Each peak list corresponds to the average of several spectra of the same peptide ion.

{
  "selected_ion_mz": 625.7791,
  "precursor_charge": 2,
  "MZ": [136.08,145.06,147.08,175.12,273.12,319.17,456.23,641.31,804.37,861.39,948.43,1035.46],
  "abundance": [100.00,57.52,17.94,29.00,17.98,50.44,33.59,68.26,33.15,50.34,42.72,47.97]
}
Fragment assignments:
m/z 136.08: immonium Y
m/z 145.06: int(SG)
m/z 175.12: y1
m/z 319.17: y3
m/z 456.23: y4
m/z 641.31: y6
m/z 804.37: y7
m/z 861.39: y8
m/z 948.43: y9
m/z 1035.46: y10
Match: SQSSGYGQHGSR
Probability correct: 99%
Could also be: none found
Modified residues: none
Intensity explained: 93%
Cleavages seen: 8 of 11
Taxon: Homo sapiens

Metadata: The origin of the sample is Homo sapiens. Which fragmentation method? HCD.